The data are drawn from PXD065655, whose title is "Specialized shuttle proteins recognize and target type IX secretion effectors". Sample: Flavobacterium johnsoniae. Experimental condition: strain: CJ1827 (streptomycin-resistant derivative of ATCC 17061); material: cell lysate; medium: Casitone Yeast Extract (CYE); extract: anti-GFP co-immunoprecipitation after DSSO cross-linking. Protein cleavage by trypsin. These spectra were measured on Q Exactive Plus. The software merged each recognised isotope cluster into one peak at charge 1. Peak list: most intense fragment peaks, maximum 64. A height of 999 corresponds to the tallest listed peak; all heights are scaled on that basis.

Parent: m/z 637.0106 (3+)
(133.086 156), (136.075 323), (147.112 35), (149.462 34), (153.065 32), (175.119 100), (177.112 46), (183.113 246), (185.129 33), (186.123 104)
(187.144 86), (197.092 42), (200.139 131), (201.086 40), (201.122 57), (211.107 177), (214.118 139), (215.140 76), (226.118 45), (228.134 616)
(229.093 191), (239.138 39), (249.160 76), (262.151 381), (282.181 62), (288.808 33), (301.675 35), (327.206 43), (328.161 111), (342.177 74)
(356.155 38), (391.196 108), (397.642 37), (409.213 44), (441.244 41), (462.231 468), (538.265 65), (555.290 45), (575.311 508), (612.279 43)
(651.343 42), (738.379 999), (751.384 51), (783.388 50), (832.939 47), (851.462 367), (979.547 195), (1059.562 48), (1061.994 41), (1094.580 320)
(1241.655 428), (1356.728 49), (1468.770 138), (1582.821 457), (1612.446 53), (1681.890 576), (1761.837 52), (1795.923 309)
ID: LNVNNLFDKIYIAESR
Est. probability: 0.99
Calculated monoisotopic mass: 1908.0105 Da | Precursor mass error: -0.3 ppm | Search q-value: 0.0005 | Measured neutral mass: 1908.010 Da
Marked peaks:
immonium Y	136.075
y1	175.119
IA internal	185.129
NV-CO internal	186.123
a2	200.139
AE internal	201.086
b2-NH3	211.107
NV internal	214.118
b2	228.134
NN internal	229.093
y2	262.151
b3	327.206
NVN internal	328.161
NNL internal	342.177
y3	391.196
b4	441.244
y4	462.231
b5-NH3	538.265
b5	555.290
y5	575.311
b6-NH3	651.343
y6	738.379
y13-NH3^2	783.388
y14-NH3^2	832.939
y7	851.462
y8	979.547
y9	1094.580
y10	1241.655
y12	1468.770
y13	1582.821
y14	1681.890
y15	1795.923